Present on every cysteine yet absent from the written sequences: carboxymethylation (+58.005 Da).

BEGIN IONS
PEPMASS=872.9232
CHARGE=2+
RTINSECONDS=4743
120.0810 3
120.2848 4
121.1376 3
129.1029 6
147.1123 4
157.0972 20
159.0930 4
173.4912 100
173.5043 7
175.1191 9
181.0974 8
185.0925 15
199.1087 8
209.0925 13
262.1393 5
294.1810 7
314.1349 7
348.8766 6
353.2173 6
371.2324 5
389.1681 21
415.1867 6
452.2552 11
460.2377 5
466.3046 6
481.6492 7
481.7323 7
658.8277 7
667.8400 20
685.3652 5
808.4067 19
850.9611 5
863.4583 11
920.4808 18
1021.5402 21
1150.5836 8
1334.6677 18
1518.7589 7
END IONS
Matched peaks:
imm. F: 120.0810
y1-H2O: 129.1029
y1: 147.1123
a2: 199.1087
b2-H2O: 209.0925
y2: 294.1810
PSE internal: 314.1349
PSET internal: 415.1867
y4: 452.2552
y13-H2O 2+: 658.8277
y13 2+: 667.8400
y16 2+: 808.4067
y8: 863.4583
y9: 920.4808
y10: 1021.5402
y11: 1150.5836
y13: 1334.6677
y15: 1518.7589
What it could be: {"EPPSPSETGPNSLGTFK": "99%"}
Chemical formula: C76H117N19O28
Calculated mass: 1743.8315 Da
Precursor mass error: +0.2 ppm
Share of listed intensity explained: 44%
Protein: Rho GTPase-activating protein 29 (ARHGAP29, Q52LW3)
Residues: 586-602

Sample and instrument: The sample material stems from Homo sapiens. Experimental condition: material: immortalized podocytes, streptavidin pulldown; treatment: BioID bait Rac1; genotype: nucleotide-free mutant. Protease for the digest: trypsin. Data acquired on Orbitrap Fusion.